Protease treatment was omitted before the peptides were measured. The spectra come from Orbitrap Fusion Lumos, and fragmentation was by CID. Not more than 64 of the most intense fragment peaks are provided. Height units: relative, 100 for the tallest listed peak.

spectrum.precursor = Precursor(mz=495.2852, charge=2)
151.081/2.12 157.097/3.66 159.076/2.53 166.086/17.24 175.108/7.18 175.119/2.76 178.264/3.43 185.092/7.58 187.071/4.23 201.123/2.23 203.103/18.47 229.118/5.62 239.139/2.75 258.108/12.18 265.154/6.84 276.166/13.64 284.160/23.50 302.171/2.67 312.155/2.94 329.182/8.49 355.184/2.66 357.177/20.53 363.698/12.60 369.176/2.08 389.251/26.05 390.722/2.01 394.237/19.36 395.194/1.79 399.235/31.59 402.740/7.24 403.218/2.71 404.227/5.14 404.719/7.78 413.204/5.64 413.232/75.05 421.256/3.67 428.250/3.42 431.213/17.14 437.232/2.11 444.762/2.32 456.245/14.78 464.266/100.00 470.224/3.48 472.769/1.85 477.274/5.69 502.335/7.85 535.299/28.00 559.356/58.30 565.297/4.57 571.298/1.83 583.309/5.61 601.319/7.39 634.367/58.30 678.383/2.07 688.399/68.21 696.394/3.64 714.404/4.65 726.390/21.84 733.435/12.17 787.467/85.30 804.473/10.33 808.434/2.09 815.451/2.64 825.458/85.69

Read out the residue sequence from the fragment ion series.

Since the precursor at m/z 495.2852 has charge 2+, its neutral mass is 988.556 Da.

The y ladder begins at 19.018 (water plus a proton) and is read from the C-terminus:
y1 175.119: +156.101 = R
y2 276.166: +101.047 = T
y3 389.251: +113.085 = L/I
y4 502.335: +113.084 = L/I
y5 559.356: +57.021 = G
y6 688.399: +129.043 = E
y7 787.467: +99.068 = V
MH+ exceeds the last y ion by 202.10, corresponding to perhaps A + M, or C + V, or T + T (order unknown)

Series: b; read from: N-terminus; start: a proton (1.007):
b2 203.103: +202.096 = perhaps A + M, or C + V, or T + T (order unknown)
b3 302.171: +99.068 = V
b4 431.213: +129.042 = E
b6 601.319: +170.106 = perhaps A + V, or G + L/I (order unknown)
b7 714.404: +113.085 = L/I
b8 815.451: +101.047 = T
From the final b ion to the whole peptide (MH+ minus water): 156.10 = R

Reading, N- to C-terminus: {202.096}VEGLLTR (unresolved stretches are given as masses). L = Leu or Ile.

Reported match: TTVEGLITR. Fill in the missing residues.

202.096 = TT (calculated 202.095)
The peptide's calculated mass is 988.555 Da.

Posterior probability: 0.99
Marked peaks: y1 (175.12) | y2 (276.17) | y3 (389.25) | y4 (502.34) | y5 (559.36) | y6 (688.40) | y7 (787.47) | y7++ (394.24) | y8++ (444.76) | b2 (203.10) | b3 (302.17) | b4 (431.21) | b6 (601.32) | b7 (714.40) | b8 (815.45) | b2-H2O (185.09) | b3-H2O (284.16) | b4-H2O (413.20) | b5-H2O (470.22) | b6-H2O (583.31) | b7-H2O (696.39) | a2 (175.11) | a4 (403.22)
Probably co-isolated: GEAVVNRVF, 2+, precursor 495.77. Ions: y1 (166.09) | b2 (187.07) | b3 (258.11) | y2 (265.15) | b4 (357.18) | y3 (421.26) | b5 (456.25) | y4 (535.30) | y5 (634.37) | b7 (726.39) | y6 (733.44) | y7 (804.47) | b8 (825.46)